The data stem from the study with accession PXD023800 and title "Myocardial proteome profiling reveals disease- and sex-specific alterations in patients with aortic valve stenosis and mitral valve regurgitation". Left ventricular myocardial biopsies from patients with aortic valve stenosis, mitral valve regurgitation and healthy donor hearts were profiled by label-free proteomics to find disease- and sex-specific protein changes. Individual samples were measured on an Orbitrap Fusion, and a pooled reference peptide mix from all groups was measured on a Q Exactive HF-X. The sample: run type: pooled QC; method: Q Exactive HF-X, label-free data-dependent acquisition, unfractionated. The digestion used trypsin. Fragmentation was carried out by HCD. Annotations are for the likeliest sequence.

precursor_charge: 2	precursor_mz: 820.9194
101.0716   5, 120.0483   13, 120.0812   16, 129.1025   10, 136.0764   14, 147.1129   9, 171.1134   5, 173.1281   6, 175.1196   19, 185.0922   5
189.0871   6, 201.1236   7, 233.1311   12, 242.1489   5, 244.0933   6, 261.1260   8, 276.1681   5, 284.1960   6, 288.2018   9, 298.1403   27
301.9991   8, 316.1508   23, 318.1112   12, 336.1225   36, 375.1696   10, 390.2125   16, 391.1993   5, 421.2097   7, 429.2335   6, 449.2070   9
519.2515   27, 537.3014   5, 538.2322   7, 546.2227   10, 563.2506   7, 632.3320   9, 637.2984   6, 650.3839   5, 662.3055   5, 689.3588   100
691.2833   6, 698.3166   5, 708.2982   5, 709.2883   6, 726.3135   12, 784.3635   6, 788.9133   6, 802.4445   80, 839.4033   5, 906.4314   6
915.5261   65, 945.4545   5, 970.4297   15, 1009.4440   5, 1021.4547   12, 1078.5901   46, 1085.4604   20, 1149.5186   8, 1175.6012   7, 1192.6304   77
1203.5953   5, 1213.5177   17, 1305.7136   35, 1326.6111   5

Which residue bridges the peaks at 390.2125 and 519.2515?
The spacing comes out at 129.0390. That corresponds to glutamate (E), residue mass 129.0426.

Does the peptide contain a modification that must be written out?
Yep: oxidation on M3.

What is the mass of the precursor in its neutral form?
M = (m/z − 1.00728) × 2 = 1639.824 Da.

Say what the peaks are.
y1 +R	175.1196
y2 +T	276.1681
y3 +N	390.2125
y4 +E	519.2515
y5 +L	632.3320
y6 +G	689.3588
y7 +L	802.4445
y8 +L	915.5261
y9 +Y	1078.5901
y10 +N	1192.6304
y11 +I	1305.7136
b2 +ST	189.0871
b3 +M[Oxidation]	336.1225
b4 +I	449.2070
b5 +N	563.2506
b6 +Y	726.3135
b7 +L	839.4033
y10-NH3	1175.6012
b3-H2O	318.1112
b5-NH3	546.2227
b6-H2O	708.2982
b6-NH3	709.2883
a4	421.2097
a6	698.3166
LG internal	171.1134
M[Oxidation]I-CO internal	233.1311
EN internal	244.0933
M[Oxidation]I internal	261.1260
LLG internal	284.1960
M[Oxidation]IN internal	375.1696
INY internal	391.1993
M[Oxidation]INY internal	538.2322
imm(Y)	136.0764

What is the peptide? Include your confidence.
STM[Oxidation]INYLLGLENTR
Conf.: 99%
Probably co-isolated: DSLLQDGEFSM[Oxidation]DLR, charge 2, m/z 821.37; its peaks: y2 288.2018, b3 316.1508, b4 429.2335, y5 637.2984, y6 784.3635, y8 970.4297, y9 1085.4604, y10 1213.5177